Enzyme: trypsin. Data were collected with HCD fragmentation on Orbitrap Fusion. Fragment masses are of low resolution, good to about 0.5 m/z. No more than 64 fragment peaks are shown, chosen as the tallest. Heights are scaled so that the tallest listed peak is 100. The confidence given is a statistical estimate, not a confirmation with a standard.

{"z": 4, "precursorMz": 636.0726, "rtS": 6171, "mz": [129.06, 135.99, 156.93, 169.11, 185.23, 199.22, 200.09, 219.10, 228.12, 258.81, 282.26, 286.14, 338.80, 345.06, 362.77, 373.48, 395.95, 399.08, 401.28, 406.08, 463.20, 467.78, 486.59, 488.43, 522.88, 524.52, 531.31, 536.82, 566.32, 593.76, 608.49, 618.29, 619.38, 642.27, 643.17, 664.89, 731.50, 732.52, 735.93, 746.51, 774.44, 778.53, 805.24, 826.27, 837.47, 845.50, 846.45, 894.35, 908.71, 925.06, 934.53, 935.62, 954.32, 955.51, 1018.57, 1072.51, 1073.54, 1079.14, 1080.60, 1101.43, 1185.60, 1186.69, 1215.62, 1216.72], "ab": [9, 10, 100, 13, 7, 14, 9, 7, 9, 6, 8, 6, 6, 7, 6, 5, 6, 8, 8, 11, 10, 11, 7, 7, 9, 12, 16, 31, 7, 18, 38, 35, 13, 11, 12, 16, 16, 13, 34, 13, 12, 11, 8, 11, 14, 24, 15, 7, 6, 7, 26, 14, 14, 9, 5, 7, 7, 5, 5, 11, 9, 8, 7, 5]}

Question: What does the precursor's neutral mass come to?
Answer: 2540.261 Da [(m/z − 1.00728) × 4].

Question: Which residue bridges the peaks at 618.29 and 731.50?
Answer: Gap 113.21: leucine or isoleucine (L/I), residue mass 113.08.

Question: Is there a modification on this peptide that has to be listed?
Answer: No modifications to list.

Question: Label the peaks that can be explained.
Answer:
- y1-H2O+, 156.93
- y3+, 345.06
- b7++, 463.20
- y4+, 531.31
- b8++, 536.82
- y5+, 618.29
- y5+ isotope, 619.38
- b16+++, 642.27
- b10++, 643.17
- y6+, 731.50
- y7+, 845.50
- y7+ isotope, 846.45
- b8+, 1072.51
- b9+, 1185.60

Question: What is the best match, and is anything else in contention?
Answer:
#1 HREEEDEFIVEGLLNISWGLR | 99%

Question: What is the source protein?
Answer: Ras association domain-containing protein 2 (Rassf2, Q8BMS9), residues 43 to 63.